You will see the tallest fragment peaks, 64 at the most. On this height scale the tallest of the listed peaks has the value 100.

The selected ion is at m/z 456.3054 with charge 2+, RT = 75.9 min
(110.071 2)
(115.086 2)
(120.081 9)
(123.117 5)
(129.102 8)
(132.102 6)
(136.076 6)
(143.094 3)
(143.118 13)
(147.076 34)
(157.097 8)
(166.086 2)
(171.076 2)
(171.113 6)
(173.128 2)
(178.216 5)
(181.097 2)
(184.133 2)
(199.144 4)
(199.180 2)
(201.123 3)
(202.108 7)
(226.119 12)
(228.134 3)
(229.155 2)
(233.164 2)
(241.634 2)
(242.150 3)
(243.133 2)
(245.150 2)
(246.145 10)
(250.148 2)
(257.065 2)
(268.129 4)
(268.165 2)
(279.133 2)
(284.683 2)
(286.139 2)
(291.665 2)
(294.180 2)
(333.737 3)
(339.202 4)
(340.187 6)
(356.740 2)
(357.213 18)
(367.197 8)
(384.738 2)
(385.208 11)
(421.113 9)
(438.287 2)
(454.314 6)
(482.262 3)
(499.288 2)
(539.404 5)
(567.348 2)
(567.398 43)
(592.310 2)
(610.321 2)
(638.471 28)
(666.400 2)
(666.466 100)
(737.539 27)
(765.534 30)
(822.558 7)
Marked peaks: {"129.102": "int VG-CO", "147.076": "y2+", "157.097": "int VG", "199.144": "int VV", "228.134": "y3-H2O+", "246.145": "y3+", "333.737": "b6++", "454.314": "b4+", "539.404": "a5+", "567.398": "b5+", "638.471": "a6+", "666.466": "b6+", "737.539": "a7+", "765.534": "b7+", "822.558": "b8+"}
Interpretation: RLLALVVGA (95%); or AILRLVVAG (5%)
More than one sequence is compatible with the scan.
Modifications: none
Formula: C42H78N12O10
Monoisotopic mass: 910.5964 Da
Mass error: -0.2 ppm
Bonds covered: 5 of 8
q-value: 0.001
Protein: Sodium channel regulatory subunit beta-1 (SCN1B, Q07699)
Protein positions: 3-11
Protein's organism: Homo sapiens

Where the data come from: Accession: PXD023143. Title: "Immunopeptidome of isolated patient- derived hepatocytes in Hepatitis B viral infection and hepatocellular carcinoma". organism=Homo sapiens. Experimental condition: extract: HLA-I bound peptides (immunoprecipitation). Digestion enzyme: none used. MS2 spectra: HCD, acquired on Orbitrap Fusion Lumos.